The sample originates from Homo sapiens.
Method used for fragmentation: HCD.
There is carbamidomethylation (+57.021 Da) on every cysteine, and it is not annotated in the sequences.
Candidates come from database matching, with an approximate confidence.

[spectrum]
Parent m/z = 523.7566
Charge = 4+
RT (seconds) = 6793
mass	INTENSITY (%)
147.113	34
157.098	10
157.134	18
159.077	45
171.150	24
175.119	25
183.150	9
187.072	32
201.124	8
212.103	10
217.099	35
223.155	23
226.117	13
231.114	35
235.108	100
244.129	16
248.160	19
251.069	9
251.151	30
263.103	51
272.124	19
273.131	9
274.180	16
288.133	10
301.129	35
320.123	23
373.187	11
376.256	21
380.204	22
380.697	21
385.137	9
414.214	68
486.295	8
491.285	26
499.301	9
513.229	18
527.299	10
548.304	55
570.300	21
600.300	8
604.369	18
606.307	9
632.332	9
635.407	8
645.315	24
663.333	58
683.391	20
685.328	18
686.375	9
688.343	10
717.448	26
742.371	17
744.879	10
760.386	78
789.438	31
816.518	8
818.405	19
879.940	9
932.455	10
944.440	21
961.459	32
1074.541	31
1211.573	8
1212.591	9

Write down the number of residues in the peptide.
It has 19 residues.

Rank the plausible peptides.
ADFDGVLYHISNPN(deam)GDKTK - confident

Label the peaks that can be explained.
147.113 y1 | 248.160 y2 | 376.256 y3 | 491.285 y4 | 548.304 y5 | 663.333 y6 | 760.386 y7 | 380.697 y7^2+ | 961.459 y9 | 1074.541 y10 | 606.307 y11^2+ | 879.940 y16^2+ | 187.072 b2 | 742.371 y7-H2O | 944.440 y9-NH3 | 159.077 a2 | 272.124 internal-DGV | 320.123 internal-FDG | 385.137 internal-PN(deam)GD | 414.214 internal-LYH | 513.229 internal-PN(deam)GDK | 527.299 internal-LYHI

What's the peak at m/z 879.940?
The m/z 879.940 peak is y16^2+, meaning the last 16 residues (DGVLYHISNPNGDKTK), charge 2+.

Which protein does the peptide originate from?
Actin-related protein 2/3 complex subunit 2 (ARPC2, O15144), residues 36 to 54.

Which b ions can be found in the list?
b2.

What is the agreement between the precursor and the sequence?
Compared with the calculated m/z (523.7550), the error amounts to +3.1 ppm.